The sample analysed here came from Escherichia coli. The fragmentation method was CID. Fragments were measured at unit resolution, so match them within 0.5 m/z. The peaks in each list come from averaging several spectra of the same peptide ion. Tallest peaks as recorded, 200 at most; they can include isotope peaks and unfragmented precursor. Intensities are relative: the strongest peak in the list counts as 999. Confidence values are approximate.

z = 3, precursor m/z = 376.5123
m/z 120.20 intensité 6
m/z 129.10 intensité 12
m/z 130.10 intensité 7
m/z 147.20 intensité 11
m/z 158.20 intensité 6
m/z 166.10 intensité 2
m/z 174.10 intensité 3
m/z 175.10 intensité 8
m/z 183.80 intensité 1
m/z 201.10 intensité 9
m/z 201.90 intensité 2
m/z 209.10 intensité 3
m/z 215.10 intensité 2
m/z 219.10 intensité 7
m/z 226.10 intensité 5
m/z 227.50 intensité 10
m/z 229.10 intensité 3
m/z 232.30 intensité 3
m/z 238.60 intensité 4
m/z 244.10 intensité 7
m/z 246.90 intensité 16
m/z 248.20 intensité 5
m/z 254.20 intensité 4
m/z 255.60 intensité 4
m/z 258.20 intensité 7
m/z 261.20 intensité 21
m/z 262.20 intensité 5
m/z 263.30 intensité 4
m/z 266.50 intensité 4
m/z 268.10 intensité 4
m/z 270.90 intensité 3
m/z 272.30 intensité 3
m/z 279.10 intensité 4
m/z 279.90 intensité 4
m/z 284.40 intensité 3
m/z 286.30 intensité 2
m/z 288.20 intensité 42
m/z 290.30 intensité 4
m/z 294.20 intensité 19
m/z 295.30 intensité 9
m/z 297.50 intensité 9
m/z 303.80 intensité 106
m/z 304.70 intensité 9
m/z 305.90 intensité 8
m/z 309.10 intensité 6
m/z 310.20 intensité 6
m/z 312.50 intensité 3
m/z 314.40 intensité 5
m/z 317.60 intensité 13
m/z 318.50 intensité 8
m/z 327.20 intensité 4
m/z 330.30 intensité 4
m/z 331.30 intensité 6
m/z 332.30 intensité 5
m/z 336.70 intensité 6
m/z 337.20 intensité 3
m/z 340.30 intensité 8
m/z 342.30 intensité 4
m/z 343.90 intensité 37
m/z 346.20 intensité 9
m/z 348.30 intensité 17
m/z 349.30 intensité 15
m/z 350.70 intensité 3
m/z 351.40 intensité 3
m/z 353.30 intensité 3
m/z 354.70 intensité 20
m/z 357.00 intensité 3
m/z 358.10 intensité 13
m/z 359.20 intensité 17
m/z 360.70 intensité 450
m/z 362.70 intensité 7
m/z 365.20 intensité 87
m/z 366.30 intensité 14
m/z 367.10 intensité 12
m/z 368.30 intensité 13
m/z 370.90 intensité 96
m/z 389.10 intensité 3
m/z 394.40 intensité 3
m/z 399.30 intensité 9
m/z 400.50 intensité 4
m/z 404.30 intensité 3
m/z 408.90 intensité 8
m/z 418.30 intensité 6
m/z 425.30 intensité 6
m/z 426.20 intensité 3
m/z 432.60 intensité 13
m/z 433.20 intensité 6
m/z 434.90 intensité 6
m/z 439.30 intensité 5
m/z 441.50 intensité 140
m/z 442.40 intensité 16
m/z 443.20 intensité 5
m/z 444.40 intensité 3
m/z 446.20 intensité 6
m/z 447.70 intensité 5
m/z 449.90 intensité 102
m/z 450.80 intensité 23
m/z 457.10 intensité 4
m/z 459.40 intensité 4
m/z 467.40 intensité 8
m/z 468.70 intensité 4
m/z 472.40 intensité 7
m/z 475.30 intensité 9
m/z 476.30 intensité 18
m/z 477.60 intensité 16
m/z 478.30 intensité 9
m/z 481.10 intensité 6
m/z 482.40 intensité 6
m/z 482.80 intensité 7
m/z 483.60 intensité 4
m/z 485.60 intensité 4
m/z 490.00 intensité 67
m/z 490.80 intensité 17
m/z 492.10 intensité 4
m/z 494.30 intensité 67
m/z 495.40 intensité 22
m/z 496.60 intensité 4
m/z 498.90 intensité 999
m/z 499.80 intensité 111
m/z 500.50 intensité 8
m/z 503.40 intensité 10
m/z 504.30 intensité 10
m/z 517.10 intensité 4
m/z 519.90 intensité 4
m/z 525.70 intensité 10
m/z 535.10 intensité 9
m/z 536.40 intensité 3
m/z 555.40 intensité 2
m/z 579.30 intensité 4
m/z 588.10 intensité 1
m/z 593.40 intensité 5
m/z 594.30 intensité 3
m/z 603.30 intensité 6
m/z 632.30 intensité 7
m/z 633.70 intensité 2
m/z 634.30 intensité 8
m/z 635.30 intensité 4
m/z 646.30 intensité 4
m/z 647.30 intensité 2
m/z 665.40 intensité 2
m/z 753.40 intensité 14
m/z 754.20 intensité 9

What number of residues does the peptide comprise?
9 amino acid residues.

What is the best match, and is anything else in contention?
MDKC(cam)VEAFK (confidence 0.99)

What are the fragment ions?
288.20 [y5-H2O²⁺]; 365.20 [y3]; 366.30 [y3 isotope]; 370.90 [precursor-H2O³⁺]; 441.50 [y7²⁺]; 494.30 [y4]; 495.40 [y4 isotope]; 498.90 [y8²⁺]

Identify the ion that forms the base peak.
Assignment for m/z 498.90: y8²⁺, i.e. the last 8 residues (DKCVEAFK), charge 2+.

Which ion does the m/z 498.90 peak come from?
m/z 498.90 is due to y8²⁺, that is, the last 8 residues (DKCVEAFK), charge 2+.

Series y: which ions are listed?
y3, y4, y7 and y8.